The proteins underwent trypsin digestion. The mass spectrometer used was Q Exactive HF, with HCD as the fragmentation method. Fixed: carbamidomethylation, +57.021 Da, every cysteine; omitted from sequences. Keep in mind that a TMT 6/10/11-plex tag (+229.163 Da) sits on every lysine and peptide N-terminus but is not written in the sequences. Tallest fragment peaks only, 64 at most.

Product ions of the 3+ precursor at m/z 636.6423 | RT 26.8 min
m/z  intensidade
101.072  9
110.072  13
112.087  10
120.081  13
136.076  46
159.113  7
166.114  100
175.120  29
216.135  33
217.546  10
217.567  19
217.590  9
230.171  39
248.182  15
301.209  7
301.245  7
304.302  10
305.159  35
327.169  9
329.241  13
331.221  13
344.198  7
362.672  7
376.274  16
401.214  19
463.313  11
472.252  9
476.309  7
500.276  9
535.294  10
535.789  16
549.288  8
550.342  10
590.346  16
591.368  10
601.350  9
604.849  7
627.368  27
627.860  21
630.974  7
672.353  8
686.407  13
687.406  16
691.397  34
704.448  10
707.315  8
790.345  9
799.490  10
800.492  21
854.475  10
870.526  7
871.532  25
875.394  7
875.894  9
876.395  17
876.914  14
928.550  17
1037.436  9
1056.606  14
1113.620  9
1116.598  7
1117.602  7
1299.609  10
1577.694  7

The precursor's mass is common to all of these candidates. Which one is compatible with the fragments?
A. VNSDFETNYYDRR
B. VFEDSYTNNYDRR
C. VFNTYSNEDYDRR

The answer is C, VFNTYSNEDYDRR. The matched b and y ions number 8 for A, 9 for B and 12 for C.

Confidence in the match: 0.99
Peak assignments: {"y(1)": 175.120, "y(2)": 331.221, "y(2)++": 166.114, "y(4)++": 305.159, "y(5)++": 362.672, "y(12)++": 790.345, "b(1)": 329.241, "b(2)": 476.309, "b(3)": 590.346, "b(4)": 691.397, "b(9)": 1299.609, "b(11)": 1577.694, "y(5)-NH3": 707.315, "y(8)-NH3": 1037.436, "a(1)": 301.245, "precursor-NH3+++": 630.974, "R-NH3 immonium": 112.087, "F immonium": 120.081, "Y immonium": 136.076, "intact tag": 230.171}